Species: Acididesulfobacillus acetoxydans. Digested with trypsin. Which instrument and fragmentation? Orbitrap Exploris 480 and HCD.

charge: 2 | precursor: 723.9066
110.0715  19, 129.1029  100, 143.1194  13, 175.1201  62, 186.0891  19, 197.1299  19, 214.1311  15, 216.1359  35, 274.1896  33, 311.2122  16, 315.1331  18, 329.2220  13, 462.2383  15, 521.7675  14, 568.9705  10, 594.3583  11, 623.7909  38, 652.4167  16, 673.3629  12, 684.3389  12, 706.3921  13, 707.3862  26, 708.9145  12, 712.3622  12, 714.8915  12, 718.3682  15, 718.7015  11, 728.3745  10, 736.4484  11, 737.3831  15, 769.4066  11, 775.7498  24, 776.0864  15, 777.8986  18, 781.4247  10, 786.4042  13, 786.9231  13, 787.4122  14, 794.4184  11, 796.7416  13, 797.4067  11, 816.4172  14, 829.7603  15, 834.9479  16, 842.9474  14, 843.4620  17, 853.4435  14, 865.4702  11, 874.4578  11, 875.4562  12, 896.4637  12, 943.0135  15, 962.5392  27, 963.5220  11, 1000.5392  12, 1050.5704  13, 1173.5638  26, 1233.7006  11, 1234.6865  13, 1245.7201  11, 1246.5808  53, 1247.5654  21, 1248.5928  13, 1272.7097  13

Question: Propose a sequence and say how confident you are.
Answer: GRLASPEYVSIVR 90%

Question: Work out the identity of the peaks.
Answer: y1 at 175.1201, y2 at 274.1896, y6 at 736.4484, y7 at 865.4702, y8 at 962.5392, y11 at 1233.7006, b2 at 214.1311, b8 at 874.4578, b12 at 1272.7097, b10-H2O 2+ at 521.7675

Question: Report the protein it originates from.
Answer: CRISPR-associated protein Cmr1 (DEACI_0434, A0A8S0Y046), residues 249 to 261.